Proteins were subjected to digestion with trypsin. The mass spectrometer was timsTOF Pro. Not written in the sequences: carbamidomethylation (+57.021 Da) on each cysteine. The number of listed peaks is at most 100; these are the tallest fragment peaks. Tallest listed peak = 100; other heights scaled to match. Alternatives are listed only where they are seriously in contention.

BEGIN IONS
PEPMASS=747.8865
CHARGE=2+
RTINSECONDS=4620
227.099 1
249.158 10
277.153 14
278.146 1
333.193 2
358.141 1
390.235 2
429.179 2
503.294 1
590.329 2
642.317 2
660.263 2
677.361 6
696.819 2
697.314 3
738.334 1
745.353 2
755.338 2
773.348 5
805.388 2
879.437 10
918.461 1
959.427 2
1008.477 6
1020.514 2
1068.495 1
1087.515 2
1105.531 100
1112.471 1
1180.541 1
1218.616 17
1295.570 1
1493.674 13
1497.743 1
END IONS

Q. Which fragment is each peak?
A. y_2 at 333.193; y_4 at 503.294; y_5 at 590.329; y_6 at 677.361; y_8 at 879.437; y_9 at 1008.477; y_10 at 1105.531; y_11 at 1218.616; b_2 at 277.153; b_3 at 390.235; y_10-H2O at 1087.515; a_2 at 249.158; internal-PEM at 358.141; internal-PEMA at 429.179

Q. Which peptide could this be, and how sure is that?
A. {"YIIPEMASSGIWK": "secure, 99%"}

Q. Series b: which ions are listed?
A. b2 and b3.

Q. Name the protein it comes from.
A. Complement C3-like (LOC109052108, A0A9Q9YH83, Cyprinus carpio), residues 193 to 205.